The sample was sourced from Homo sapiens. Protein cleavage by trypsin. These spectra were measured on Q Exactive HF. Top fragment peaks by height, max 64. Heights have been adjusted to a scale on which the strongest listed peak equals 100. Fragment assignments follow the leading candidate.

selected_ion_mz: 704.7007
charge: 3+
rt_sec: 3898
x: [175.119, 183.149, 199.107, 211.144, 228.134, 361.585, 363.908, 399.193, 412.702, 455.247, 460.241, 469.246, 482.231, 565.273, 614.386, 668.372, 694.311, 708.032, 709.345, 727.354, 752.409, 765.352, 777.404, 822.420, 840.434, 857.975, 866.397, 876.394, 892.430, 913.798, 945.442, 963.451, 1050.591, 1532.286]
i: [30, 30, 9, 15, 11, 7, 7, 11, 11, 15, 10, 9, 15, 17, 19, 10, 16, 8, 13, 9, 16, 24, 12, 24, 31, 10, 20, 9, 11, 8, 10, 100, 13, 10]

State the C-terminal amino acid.
R, arginine.

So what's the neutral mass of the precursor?
2111.080 Da, i.e. (m/z − 1.00728) × 3.

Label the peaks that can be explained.
- 175.119: y1
- 183.149: internal IP-CO
- 199.107: internal PT
- 211.144: internal IP
- 228.134: internal GK[Acetyl]
- 460.241: b9-H2O(2+)
- 469.246: b9(2+)
- 482.231: y8(2+)
- 565.273: y4
- 694.311: y5
- 709.345: b7-H2O
- 727.354: b7
- 765.352: y6
- 822.420: b8-H2O
- 840.434: b8
- 866.397: y7
- 945.442: y8-H2O
- 963.451: y8
- 1050.591: b10

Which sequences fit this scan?
FGK[Acetyl]HGGTIPIVPTAEFQDR
Confidence: 95%

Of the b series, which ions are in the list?
b7, b8, b9 and b10.